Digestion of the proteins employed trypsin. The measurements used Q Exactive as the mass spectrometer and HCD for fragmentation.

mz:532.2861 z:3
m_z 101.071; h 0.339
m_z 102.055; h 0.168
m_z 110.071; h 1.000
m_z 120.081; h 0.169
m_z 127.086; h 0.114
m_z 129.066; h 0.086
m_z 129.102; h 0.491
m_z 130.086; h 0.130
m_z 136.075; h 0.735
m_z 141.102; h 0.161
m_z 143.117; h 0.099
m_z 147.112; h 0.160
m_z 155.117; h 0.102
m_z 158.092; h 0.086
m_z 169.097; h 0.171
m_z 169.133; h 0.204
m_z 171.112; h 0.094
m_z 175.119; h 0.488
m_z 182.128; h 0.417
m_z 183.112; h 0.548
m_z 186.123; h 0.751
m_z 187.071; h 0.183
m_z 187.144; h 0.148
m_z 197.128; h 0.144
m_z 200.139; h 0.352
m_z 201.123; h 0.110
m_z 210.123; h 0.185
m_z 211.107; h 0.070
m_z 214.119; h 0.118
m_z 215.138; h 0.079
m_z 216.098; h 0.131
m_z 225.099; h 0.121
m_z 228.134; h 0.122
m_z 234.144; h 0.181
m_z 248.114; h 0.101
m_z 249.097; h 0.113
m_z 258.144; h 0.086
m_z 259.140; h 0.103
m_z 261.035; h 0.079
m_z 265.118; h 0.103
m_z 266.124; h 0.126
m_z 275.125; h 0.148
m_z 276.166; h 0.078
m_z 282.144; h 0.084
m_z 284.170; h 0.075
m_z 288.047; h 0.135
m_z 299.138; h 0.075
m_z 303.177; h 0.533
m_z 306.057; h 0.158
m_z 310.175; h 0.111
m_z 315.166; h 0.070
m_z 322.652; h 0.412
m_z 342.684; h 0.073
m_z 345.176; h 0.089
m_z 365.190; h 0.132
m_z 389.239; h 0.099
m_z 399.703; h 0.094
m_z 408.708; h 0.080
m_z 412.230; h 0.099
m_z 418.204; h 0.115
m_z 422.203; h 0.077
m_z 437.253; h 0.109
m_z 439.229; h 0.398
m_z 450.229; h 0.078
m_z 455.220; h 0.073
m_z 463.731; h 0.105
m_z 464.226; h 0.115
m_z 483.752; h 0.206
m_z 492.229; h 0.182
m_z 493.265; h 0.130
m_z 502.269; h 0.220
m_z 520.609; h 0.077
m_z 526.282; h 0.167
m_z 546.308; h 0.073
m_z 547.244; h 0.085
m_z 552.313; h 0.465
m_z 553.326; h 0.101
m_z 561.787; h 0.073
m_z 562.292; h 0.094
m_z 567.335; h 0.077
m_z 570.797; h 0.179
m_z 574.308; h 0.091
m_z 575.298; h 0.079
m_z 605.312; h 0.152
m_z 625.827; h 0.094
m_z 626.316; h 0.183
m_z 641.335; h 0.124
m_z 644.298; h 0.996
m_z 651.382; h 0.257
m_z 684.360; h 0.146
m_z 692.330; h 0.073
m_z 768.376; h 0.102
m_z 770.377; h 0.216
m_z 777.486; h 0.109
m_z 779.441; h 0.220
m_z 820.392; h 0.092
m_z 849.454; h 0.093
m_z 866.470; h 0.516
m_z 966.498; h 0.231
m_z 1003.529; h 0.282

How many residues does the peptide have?
13 residues.

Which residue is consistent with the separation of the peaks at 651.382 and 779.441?
The gap equals 128.059 and corresponds to glutamine (Q), which has a residue mass of 128.059.

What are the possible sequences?
QVVQHHSQVIYTR
Conf.: 0.99

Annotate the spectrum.
mz,ion
175.119,y_1
276.166,y_2
439.229,y_3
552.313,y_4
651.382,y_5
779.441,y_6
866.470,y_7
1003.529,y_8
502.269,y_8^2+
570.797,y_9^2+
684.360,y_11^2+
228.134,b_2
365.190,b_6^2+
408.708,b_7^2+
158.092,y_1-NH3
259.140,y_2-NH3
422.203,y_3-NH3
493.265,y_8-H2O^2+
561.787,y_9-H2O^2+
625.827,y_10-H2O^2+
626.316,y_10-NH3^2+
210.123,b_2-H2O
211.107,b_2-NH3
310.175,b_3-NH3
437.253,b_4-H2O
574.308,b_5-H2O
399.703,b_7-H2O^2+
463.731,b_8-H2O^2+
464.226,b_8-NH3^2+
101.071,a_1
200.139,a_2
526.282,p-H2O^3+
216.098,int(SQ)
225.099,int(HS)
265.118,int(YT)
266.124,int(QH)
275.125,int(HH)
315.166,int(SQV)
110.071,immonium H
136.075,immonium Y
562.292,y_9-H2O^2+ isotope

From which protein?
Small ribosomal subunit protein eS25 (RpS25, P48588), residues 98 to 110.

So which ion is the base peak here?
The peak at m/z 110.071 comes from immonium H, that is, the immonium ion of histidine.

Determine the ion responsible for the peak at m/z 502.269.
The peak at m/z 502.269 is the ion y_8^2+, which here means the last 8 residues (HSQVIYTR), charge 2+.